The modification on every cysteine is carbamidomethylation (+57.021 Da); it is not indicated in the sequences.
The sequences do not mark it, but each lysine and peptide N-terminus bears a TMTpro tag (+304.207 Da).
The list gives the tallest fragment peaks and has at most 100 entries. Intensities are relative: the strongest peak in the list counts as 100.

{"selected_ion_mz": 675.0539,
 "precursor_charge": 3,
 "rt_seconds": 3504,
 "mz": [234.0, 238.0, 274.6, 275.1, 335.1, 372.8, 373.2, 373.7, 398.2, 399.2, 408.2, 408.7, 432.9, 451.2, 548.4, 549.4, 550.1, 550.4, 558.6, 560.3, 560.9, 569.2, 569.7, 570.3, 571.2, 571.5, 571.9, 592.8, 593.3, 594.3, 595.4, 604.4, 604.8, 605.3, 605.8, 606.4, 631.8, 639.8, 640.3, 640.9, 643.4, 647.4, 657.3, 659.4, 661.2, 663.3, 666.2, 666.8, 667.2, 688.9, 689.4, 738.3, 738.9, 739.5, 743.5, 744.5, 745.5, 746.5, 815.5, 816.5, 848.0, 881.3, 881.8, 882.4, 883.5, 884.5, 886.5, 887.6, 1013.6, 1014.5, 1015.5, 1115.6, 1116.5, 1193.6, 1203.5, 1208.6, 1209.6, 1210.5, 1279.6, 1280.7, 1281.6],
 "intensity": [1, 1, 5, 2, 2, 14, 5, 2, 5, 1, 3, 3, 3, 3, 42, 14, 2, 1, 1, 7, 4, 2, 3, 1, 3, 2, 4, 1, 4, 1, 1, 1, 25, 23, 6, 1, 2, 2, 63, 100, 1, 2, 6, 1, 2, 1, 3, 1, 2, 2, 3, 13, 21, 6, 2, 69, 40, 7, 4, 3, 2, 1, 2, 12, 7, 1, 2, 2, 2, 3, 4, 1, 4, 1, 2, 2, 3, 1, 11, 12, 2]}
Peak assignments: 274.6 -> y2++, 372.8 -> y4++, 408.2 -> y5++, 451.2 -> y1, 548.4 -> y2, 549.4 -> y2 isotope, 560.3 -> b10-H2O++, 569.2 -> b10++, 604.8 -> b11++, 640.3 -> b12++, 688.9 -> b13++, 738.3 -> b14++, 744.5 -> y4, 745.5 -> y4 isotope, 815.5 -> y5, 882.4 -> b7, 883.5 -> b7 isotope, 886.5 -> y6, 1208.6 -> b11, 1279.6 -> b12
Hits:
1. AGAYGSAPSAAAPVPK (confident)
PTMs: only the fixed ones | Monoisotopic mass: 2022.1395 Da | Bond coverage: 7 of 15 | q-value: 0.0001 | Protein's organism: Streptomyces formicae | Observed mass: 2022.140 Da

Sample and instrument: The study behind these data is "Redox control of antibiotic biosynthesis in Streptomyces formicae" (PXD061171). The material is from Streptomyces formicae. Conditions of this sample: material: whole-cell biomass; medium: SFM agar; time: 5 days growth. The peptides result from digestion with trypsin. These are CID spectra acquired on Orbitrap Eclipse. Fragment masses are of low resolution, good to about 0.5 m/z.